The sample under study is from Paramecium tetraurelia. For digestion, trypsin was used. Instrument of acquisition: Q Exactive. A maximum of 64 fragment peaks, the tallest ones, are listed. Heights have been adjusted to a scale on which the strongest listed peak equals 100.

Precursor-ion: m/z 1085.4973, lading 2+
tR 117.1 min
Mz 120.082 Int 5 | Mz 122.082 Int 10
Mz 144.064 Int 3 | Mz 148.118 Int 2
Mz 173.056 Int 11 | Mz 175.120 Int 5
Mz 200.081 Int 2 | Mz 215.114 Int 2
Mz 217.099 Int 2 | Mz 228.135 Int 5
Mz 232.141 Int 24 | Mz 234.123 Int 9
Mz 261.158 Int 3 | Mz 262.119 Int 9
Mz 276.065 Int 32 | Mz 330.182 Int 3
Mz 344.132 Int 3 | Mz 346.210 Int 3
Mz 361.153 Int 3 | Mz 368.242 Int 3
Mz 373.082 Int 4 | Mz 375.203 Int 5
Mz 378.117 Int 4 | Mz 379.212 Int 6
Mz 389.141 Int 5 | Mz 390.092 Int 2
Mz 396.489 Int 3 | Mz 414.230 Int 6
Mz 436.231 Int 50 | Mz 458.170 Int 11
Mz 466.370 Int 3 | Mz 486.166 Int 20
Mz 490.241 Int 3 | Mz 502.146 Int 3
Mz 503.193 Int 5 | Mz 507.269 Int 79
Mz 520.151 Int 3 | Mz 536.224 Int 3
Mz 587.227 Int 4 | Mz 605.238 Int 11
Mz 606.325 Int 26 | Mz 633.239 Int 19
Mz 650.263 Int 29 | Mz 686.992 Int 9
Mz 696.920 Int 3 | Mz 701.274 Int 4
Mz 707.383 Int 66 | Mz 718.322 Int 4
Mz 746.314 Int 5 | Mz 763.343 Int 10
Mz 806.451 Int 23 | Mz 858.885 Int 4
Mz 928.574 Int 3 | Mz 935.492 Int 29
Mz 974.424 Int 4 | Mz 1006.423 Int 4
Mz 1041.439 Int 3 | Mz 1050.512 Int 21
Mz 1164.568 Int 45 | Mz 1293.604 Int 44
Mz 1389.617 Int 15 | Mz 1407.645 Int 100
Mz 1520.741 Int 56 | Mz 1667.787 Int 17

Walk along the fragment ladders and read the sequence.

The 2+ precursor at m/z 1085.4973 corresponds to a neutral mass of 2168.980 Da.

Start at 19.018 (water plus a proton) and follow the y series from the C-terminus:
y1 175.120: +156.102 = R
y2 232.141: +57.021 = G
y3 379.212: +147.071 = F
y4 436.231: +57.019 = G
y5 507.269: +71.038 = A
y6 606.325: +99.056 = V
y7 707.383: +101.058 = T
y8 806.451: +99.068 = V
y9 935.492: +129.041 = E
y10 1050.512: +115.020 = D
y11 1164.568: +114.056 = N
y12 1293.604: +129.036 = E
y13 1407.645: +114.041 = N
y14 1520.741: +113.096 = L/I
Step from the final y ion to the whole peptide (MH+): 649.25 = a stretch that the mass alone does not identify

b series, read from the N-terminus, beginning at a proton (1.007):
b2 173.056: +172.049 = possibly D + G
b3 276.065: +103.009 = C
b4 389.141: +113.076 = L/I
b5 503.193: +114.052 = N
b6 650.263: +147.070 = F
b7 763.343: +113.080 = L/I
b9 1006.423: +243.080 = possibly D + Q, or E + N

What the steps support is (172.049 Da)CLNFLNENDEVTVAGFGR; they leave the rest open. L stands for leucine or isoleucine, which have the same mass.

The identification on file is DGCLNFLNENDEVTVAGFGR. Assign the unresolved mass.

172.049 Da is DG, whose residues add up to 172.048.
The whole peptide comes to 2168.980 Da, against 2168.980 measured.

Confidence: 0.99
Identified fragments: 1407.645 y13 | 507.269 y5 | 707.383 y7 | 1520.741 y14 | 436.231 y4 | 1164.568 y11 | 1293.604 y12 | 276.065 b3 | 935.492 y9 | 650.263 b6 | 606.325 y6 | 232.141 y2 | 806.451 y8 | 1050.512 y10 | 486.166 b5-NH3 | 633.239 b6-NH3 | 1667.787 y15 | 1389.617 y13-H2O | 173.056 b2 | 763.343 b7 | 262.119 internal-NF | 234.123 internal-NF-CO | 379.212 y3 | 228.135 internal-LN | 375.203 internal-LNF | 120.082 immonium F | 746.314 b7-NH3 | 503.193 b5 | 389.141 b4 | 175.120 y1 | 1006.423 b9 | 490.241 y5-NH3 | 361.153 a4 | 261.158 internal-FL | 217.099 internal-CL | 215.114 y2-NH3